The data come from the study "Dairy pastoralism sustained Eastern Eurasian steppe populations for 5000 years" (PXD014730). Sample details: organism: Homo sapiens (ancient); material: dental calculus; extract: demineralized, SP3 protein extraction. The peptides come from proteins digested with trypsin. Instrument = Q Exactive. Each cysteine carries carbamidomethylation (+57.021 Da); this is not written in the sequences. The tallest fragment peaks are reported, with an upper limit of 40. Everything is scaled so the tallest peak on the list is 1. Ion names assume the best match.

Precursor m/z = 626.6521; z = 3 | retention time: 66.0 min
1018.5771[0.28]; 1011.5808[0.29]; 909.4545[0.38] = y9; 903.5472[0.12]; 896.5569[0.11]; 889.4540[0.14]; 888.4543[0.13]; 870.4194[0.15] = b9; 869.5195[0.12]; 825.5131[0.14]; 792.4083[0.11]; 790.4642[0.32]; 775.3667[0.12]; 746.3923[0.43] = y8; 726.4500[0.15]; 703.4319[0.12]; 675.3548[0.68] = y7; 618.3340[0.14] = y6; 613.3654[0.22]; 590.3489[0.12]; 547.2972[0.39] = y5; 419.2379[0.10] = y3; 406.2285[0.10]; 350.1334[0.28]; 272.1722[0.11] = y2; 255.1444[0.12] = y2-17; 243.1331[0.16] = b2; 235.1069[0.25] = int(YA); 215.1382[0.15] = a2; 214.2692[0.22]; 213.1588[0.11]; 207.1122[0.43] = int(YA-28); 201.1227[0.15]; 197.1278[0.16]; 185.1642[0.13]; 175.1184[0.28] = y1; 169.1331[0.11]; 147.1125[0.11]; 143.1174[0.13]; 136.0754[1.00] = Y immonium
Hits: {"IEEALGDAAVYAGAGAFPR": "99%"}
Modifications: none
Theoretical neutral mass: 1876.9319 Da
Intensity explained: 54%
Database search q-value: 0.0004
Neutral mass: 1876.934 Da
Order not fixed by the main ion series: I1-E2, E3-A9, G15-A16